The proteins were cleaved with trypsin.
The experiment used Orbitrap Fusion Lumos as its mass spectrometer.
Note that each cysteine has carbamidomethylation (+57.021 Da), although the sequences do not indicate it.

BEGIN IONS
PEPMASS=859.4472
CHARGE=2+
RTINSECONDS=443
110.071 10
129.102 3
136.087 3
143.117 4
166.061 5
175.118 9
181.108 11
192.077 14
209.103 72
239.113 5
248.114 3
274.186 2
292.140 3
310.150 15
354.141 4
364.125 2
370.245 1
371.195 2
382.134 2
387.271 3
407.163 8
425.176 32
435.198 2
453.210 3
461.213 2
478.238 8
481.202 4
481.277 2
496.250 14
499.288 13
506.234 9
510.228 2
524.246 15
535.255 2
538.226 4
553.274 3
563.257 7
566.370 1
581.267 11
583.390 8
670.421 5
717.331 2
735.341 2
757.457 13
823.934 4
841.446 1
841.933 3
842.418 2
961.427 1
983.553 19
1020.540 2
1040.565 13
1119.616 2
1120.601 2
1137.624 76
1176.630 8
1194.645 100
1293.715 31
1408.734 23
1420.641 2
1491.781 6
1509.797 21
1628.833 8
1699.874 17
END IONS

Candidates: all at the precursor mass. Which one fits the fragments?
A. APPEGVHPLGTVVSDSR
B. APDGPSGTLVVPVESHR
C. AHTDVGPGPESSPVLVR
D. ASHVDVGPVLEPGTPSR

Answer: C
Totals of matched b and y ions: 2 for A, 2 for B, 21 for C and 3 for D.

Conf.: firm
Fragment assignments: imm(H) (110.071), y(1) (175.118), a(2) (181.108), b(2) (209.103), internal HT (239.113), y(2) (274.186), b(3)-H2O (292.140), b(3) (310.150), internal HTD (354.141), y(3)-NH3 (370.245), internal SSPV (371.195), y(3) (387.271), b(4)-H2O (407.163), b(4) (425.176), internal HTDV (453.210), a(5) (496.250), b(5)-H2O (506.234), b(5) (524.246), a(6) (553.274), b(6)-H2O (563.257), y(5)-NH3 (566.370), b(6) (581.267), y(5) (583.390), y(6) (670.421), b(8)-H2O (717.331), b(8) (735.341), y(7) (757.457), y(16)++ (823.934), b(10) (961.427), y(9) (983.553), y(10) (1040.565), y(11)-H2O (1119.616), y(11)-NH3 (1120.601), y(11) (1137.624), y(12)-H2O (1176.630), y(12) (1194.645), y(13) (1293.715), y(14) (1408.734), y(15)-H2O (1491.781), y(15) (1509.797), y(16)-H2O (1628.833)